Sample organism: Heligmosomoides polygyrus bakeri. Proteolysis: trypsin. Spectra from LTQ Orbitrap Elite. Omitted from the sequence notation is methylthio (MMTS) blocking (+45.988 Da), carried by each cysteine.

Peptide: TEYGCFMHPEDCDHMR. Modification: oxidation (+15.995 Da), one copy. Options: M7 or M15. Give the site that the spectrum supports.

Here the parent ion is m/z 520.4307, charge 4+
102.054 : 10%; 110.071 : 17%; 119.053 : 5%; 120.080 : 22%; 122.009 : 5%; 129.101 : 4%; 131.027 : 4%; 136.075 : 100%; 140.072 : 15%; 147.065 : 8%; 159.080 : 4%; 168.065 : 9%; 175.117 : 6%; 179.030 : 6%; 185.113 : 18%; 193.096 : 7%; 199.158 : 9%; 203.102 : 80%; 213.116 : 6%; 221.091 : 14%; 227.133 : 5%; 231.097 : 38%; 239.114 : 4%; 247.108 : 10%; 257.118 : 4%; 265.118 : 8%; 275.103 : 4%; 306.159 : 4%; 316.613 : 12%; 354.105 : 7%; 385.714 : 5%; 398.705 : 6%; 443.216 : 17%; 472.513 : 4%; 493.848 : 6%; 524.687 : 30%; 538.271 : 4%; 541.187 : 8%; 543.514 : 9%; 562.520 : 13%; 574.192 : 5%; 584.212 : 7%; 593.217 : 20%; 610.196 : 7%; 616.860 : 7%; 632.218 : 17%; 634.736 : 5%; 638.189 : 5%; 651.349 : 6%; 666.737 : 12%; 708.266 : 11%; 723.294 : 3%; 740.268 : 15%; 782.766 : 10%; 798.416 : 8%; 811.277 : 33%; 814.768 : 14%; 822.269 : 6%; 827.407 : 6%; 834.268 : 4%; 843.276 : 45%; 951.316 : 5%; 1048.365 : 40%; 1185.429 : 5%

The ions y8++ at 524.687, y9++ at 593.217 and y8+ at 1048.365 fit M7 and not M15. M7 is the site: TEYGCFM[Oxidation]HPEDCDHMR.

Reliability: confident
Peak assignments: {"y1+": 175.117, "y2+": 306.159, "y3+": 443.216, "y6+": 822.269, "y7+": 951.316, "y8+": 1048.365, "y8++": 524.687, "y9+": 1185.429, "y9++": 593.217, "y10++": 666.737, "y11++": 740.268, "y11+++": 493.848, "y12++": 814.768, "y12+++": 543.514, "y13++": 843.276, "y13+++": 562.520, "b2+": 231.097, "y9-H2O++": 584.212, "y10-CH4SO++": 634.736, "y11-CH4SO++": 708.266, "y12-CH4SO++": 782.766, "y13-CH4SO++": 811.277, "y13-H2O++": 834.268, "a2+": 203.102, "internal YG-CO": 193.096, "internal YG": 221.091, "Imm-E": 102.054, "Imm-H": 110.071, "Imm-F": 120.080, "Imm-Y": 136.075}